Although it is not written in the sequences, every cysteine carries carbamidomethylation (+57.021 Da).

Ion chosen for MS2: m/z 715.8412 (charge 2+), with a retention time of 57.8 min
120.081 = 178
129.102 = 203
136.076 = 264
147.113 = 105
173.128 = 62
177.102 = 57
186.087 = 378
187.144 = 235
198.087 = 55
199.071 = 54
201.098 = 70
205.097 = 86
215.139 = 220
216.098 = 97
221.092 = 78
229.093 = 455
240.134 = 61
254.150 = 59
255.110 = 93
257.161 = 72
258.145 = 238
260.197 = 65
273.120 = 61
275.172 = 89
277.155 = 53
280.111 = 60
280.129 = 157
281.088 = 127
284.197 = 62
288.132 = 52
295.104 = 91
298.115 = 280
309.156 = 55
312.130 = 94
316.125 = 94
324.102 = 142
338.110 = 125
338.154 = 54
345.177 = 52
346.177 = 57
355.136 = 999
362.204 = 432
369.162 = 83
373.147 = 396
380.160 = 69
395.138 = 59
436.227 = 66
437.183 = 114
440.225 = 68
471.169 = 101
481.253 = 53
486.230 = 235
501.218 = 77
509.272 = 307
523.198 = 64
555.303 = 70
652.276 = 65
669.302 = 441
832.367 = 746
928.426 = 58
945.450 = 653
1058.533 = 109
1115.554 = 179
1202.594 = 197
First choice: (+43.01)-GQSGIIYCFSQK (secure, 99%)
Modified residues: carbamylation on the N-terminus
Elemental formula: C62H95N17O20S
Precursor mass error: +1.3 ppm
Bonds covered: 10 of 11
From protein: ATP-dependent DNA helicase Q1 (RECQL, P46063)
Position in protein: 314-325
Organism: Homo sapiens
Observed mass: 1429.668 Da
Residues the ladder does not order: G1-Q2
Fragment assignments: immonium F at 120.081; y1-H2O at 129.102; immonium Y at 136.076; y1 at 147.113; int QS-H2O at 198.087; a2 at 201.098; int QS at 216.098; b2 at 229.093; int QSG-H2O at 255.110; y2-H2O at 257.161; y2-NH3 at 258.145; int QSG at 273.120; y2 at 275.172; int IY at 277.155; int GII at 284.197; a3 at 288.132; b3-H2O at 298.115; b3 at 316.125; int YC at 324.102; y3-NH3 at 345.177; b4-H2O at 355.136; y3 at 362.204; b4 at 373.147; int CFS at 395.138; int IYC at 437.183; int YCF at 471.169; b5 at 486.230; y4 at 509.272; int CFSQ at 523.198; y5-NH3 at 652.276; y5 at 669.302; y6 at 832.367; y7-NH3 at 928.426; y7 at 945.450; y8 at 1058.533; y9 at 1115.554; y10 at 1202.594

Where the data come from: Sample species: Homo sapiens. Sample conditions: clinical group: histologically normal; time: adult; material: CD4+ T cells; extract: basic reversed-phase peptide fractionation; method: basic reversed-phase fractionation, LTQ Orbitrap Elite; fraction: 12. Digestion of the proteins employed trypsin. Ions fragmented via HCD.